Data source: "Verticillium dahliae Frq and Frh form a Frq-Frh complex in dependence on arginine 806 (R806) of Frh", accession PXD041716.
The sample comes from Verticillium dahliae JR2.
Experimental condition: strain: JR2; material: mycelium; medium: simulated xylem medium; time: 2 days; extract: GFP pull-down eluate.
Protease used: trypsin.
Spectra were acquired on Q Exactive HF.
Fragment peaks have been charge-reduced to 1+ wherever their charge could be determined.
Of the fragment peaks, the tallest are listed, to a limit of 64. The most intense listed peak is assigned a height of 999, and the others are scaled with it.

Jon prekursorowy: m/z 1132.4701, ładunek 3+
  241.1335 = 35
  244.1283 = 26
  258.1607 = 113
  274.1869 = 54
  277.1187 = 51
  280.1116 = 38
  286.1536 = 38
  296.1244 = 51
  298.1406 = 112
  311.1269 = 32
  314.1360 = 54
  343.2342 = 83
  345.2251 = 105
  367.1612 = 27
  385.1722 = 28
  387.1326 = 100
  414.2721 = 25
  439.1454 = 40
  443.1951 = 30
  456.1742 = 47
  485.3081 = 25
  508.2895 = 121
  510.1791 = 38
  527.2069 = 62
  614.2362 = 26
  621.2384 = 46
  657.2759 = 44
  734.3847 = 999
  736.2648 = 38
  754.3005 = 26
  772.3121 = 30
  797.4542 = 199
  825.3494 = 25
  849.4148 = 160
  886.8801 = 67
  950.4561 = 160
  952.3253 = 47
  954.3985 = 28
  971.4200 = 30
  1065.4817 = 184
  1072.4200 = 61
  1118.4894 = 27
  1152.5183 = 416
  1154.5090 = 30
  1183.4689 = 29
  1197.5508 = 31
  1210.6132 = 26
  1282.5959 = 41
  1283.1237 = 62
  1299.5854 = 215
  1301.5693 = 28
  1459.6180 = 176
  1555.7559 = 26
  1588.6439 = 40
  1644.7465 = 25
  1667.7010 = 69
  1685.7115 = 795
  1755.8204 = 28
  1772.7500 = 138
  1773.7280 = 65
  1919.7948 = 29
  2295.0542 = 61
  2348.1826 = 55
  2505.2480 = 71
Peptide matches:
* DNPEASGTNWQFEFSPEC[Carbamidomethyl]FSDTDPEYAVR, 0.99
Modifications: carbamidomethylation on C18; Chemical formula: C148H203N37O54S; Calculated monoisotopic mass: 3394.3997 Da; Mass error: -3.3 ppm; Bond coverage: 19 of 28; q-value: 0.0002; Precursor neutral mass: 3394.388 Da
Marked peaks: y2 (274.1869); y3 (345.2251); y4 (508.2895); y6 (734.3847); y7 (849.4148); y8 (950.4561); y9 (1065.4817); y10 (1152.5183); y11 (1299.5854); y12 (1459.6180); y13 (1588.6439); y14 (1685.7115); y15 (1772.7500); y15++ (886.8801); y16 (1919.7948); b4 (456.1742); b5 (527.2069); b6 (614.2362); b8 (772.3121); b10 (1072.4200); y14-H2O (1667.7010); b4-NH3 (439.1454); b5-NH3 (510.1791); b8-H2O (754.3005); b11-NH3 (1183.4689); internal FE (277.1187); internal SPE-H2O (296.1244); internal PEA (298.1406); internal SPE (314.1360); internal PEAS (385.1722); internal PEC[Carbamidomethyl] (387.1326); internal PEC[Carbamidomethyl]FS (621.2384); internal PEC[Carbamidomethyl]FSD (736.2648)